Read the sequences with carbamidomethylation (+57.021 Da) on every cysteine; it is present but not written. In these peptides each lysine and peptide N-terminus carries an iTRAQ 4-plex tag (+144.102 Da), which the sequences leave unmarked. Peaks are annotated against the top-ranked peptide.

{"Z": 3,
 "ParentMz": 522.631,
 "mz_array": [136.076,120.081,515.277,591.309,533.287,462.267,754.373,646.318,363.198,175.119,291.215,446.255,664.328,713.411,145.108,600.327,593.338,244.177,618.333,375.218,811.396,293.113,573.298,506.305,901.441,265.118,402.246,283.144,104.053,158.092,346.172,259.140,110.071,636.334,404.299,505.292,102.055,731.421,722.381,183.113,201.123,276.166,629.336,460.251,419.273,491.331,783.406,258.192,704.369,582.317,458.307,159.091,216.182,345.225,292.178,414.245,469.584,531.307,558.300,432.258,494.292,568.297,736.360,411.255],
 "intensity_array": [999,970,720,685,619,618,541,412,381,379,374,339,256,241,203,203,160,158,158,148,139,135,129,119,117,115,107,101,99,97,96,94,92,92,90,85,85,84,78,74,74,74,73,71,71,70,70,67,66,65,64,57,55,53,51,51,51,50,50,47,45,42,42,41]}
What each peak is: 291.215 [y1 +K] | 419.273 [y2 +Q] | 506.305 [y3 +S] | 593.338 [y4 +S] | 722.381 [y5 +E] | 258.192 [b1 +L] | 531.307 [b3 +WS] | 618.333 [b4 +S] | 731.421 [b5 +L] | 402.246 [y2-NH3] | 704.369 [y5-H2O] | 600.327 [b4-H2O] | 713.411 [b5-H2O] | 102.055 [imm E] | 159.091 [imm W] | 145.108 [tag ion]
Plausible peptides: {"LWSSLLESSQK": "99%"}
PTMs: only the fixed ones
Chemical formula: C65[13C]6H116N16[15N]2O21
Share of listed intensity explained: 18%
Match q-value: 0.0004
Species: Mus musculus
Observed mass: 1564.871 Da

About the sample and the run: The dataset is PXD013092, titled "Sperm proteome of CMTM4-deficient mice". Organism(s): Mus musculus. Recorded for this sample: material: sperm; itraq mix: Cmtm4 knockout and wild type. Protease: trypsin. The peptides were measured on Q Exactive.